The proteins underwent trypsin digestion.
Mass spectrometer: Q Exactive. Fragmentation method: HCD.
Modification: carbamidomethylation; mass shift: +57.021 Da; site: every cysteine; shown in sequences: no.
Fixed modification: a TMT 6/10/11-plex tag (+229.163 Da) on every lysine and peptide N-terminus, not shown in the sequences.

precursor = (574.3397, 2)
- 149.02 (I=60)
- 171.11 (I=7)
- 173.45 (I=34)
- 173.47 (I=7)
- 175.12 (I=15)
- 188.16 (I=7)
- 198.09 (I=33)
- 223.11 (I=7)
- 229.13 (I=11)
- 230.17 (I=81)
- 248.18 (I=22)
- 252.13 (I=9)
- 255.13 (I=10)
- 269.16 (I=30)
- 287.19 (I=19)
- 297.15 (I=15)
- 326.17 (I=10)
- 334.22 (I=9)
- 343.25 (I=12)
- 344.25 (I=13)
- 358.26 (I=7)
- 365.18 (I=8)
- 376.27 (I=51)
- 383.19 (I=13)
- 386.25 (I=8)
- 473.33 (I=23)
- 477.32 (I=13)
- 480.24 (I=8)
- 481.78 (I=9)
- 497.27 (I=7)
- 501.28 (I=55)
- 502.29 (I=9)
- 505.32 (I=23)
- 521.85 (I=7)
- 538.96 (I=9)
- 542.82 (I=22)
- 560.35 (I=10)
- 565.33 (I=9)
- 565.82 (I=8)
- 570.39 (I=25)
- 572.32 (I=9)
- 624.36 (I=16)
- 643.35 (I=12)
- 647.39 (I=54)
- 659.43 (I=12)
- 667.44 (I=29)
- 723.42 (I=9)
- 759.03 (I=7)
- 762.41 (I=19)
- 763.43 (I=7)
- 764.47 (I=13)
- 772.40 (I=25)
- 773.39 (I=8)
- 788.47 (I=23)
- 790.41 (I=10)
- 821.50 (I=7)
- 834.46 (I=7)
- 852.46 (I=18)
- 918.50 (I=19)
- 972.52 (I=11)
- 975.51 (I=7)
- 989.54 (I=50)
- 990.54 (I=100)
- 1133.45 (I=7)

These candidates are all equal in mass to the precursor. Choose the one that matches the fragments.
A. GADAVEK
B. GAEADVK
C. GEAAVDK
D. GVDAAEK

D, i.e. GVDAAEK.

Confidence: 98%
Ions assigned:
ion	m/z
y1	376.27
y2	505.32
y4	647.39
y5	762.41
b1	287.19
b2	386.25
b3	501.28
b4	572.32
b5	643.35
b6	772.40
a2	358.26
precursor-H2O^2+	565.33
precursor-NH3^2+	565.82
whole tag	230.17